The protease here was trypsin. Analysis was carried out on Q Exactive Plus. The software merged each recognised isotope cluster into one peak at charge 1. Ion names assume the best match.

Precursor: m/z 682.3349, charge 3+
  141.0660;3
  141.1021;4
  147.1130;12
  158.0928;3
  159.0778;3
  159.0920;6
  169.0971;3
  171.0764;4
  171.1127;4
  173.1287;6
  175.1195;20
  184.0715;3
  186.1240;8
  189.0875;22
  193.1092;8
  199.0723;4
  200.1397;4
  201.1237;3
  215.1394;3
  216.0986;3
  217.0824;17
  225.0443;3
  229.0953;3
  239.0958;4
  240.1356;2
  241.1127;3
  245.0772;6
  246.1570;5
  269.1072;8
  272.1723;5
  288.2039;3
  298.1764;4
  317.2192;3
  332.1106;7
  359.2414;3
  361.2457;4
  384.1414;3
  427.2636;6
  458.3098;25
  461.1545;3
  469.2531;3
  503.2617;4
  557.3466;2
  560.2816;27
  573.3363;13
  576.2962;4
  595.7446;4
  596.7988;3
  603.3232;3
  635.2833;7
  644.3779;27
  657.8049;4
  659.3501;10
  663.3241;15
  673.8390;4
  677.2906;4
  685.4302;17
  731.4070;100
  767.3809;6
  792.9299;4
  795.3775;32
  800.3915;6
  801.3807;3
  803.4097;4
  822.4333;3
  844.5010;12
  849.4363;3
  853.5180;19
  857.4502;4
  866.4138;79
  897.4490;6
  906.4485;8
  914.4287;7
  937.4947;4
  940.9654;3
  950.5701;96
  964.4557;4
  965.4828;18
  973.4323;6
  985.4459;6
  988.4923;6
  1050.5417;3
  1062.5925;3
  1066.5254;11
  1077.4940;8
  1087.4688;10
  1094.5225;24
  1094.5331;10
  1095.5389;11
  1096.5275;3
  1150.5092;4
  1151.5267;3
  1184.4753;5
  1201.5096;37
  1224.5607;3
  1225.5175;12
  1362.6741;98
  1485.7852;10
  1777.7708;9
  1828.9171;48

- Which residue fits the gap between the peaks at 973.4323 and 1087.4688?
  The residue matching the gap of 114.0365 is asparagine (N), residue mass 114.0429.

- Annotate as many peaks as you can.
  175.12 → y1 +R
288.20 → y2 +L
359.24 → y3 +A
458.31 → y4 +V
573.34 → y5 +D
644.38 → y6 +A
731.41 → y7 +S
844.50 → y8 +L
1485.79 → y13
792.93 → y14^2 +V
857.45 → y15^2 +E
1828.92 → y16 +D
217.08 → b2 +SE
332.11 → b3 +D
461.15 → b4 +E
973.43 → b8
1087.47 → b9 +N
1201.51 → b10 +N
657.80 → b11^2 +L
158.09 → y1-NH3
906.45 → y16-NH3^2
199.07 → b2-H2O
1184.48 → b10-NH3
189.09 → a2

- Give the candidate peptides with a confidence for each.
  SEDEVRQENNLSADVALR - 0.99

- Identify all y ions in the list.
  y1, y2, y3, y4, y5, y6, y7, y8, y13, y14, y15 and y16.